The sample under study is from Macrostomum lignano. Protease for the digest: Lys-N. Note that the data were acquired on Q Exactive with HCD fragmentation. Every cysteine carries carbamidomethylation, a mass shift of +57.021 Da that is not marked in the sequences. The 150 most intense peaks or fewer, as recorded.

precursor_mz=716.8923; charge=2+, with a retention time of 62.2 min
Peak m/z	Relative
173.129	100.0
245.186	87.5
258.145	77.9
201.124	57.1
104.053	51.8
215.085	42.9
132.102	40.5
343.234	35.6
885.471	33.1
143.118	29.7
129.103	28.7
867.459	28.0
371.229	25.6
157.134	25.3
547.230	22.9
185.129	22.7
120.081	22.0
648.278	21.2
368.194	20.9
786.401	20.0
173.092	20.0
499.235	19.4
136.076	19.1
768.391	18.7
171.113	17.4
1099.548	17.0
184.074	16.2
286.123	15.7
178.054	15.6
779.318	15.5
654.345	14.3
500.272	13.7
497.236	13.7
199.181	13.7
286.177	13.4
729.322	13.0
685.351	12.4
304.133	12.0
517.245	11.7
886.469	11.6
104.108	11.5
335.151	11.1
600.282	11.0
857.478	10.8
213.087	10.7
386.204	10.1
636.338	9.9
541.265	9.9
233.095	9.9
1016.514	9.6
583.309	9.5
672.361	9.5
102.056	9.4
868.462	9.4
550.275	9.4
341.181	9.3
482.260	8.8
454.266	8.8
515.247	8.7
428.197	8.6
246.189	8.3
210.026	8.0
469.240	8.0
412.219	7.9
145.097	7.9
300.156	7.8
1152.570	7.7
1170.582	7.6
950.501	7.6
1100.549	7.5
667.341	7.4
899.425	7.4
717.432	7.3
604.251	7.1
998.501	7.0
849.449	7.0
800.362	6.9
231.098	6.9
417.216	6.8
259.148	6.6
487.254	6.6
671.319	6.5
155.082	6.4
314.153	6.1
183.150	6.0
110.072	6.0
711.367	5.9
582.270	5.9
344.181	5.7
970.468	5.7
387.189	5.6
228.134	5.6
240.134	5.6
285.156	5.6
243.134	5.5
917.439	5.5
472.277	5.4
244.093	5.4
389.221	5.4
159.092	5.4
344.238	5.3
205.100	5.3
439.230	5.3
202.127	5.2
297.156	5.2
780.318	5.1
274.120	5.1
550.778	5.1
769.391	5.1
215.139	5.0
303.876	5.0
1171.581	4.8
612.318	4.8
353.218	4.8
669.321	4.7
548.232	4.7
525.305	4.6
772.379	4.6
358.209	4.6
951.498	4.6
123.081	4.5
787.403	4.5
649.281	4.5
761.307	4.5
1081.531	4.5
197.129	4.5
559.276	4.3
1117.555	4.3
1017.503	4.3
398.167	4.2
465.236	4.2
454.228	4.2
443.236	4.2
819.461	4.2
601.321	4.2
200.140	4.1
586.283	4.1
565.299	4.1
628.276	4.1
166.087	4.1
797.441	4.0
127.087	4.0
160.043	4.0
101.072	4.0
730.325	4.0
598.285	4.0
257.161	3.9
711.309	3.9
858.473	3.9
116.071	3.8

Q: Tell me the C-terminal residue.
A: Leucine or isoleucine, L/I.

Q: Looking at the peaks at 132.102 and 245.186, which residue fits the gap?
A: The gap equals 113.084 and corresponds to leucine or isoleucine (L/I), which has a residue mass of 113.084.

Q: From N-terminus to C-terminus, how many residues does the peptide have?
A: Residues: 15.

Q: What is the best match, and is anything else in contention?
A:
1) SLGIETAGGVMTALI | 99%

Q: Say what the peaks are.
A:
132.102 y1
245.186 y2
201.124 b2
258.145 b3
371.229 b4
500.272 b5
601.321 b6
672.361 b7
786.401 b9
885.471 b10
1016.514 b11
1117.555 b12
240.134 b3-H2O
353.218 b4-H2O
482.260 b5-H2O
583.309 b6-H2O
654.345 b7-H2O
711.367 b8-H2O
768.391 b9-H2O
867.459 b10-H2O
998.501 b11-H2O
1099.548 b12-H2O
1170.582 b13-H2O
173.129 a2
343.234 a4
472.277 a5
857.478 a10
143.118 internal LG-CO
145.097 internal TA-CO
155.082 internal TA-H2O
157.134 internal AL-CO
171.113 internal LG
173.092 internal TA
185.129 internal AL
205.100 internal MT-CO
213.087 internal ET-H2O
215.085 internal MT-H2O
215.139 internal IE-CO
231.098 internal ET
233.095 internal MT
243.134 internal IE
285.156 internal AGGV
286.123 internal MTA-H2O
286.177 internal TAL
300.156 internal GIE
304.133 internal MTA
344.181 internal IET
417.216 internal MTAL
102.056 E immonium
104.053 M immonium
202.127 b2+i
246.189 y2+i
259.148 b3+i
344.238 a4+i
769.391 b9-H2O+i
787.403 b9+i
868.462 b10-H2O+i
886.469 b10+i
1100.549 b12-H2O+i
1171.581 b13-H2O+i

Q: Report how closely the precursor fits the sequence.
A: The theoretical value, m/z 716.8894, yields a relative error of +4.0 ppm.

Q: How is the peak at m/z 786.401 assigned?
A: For m/z 786.401, the assignment is b9: the first 9 residues (SLGIETAGG), charge 1+.

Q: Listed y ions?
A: y1 and y2.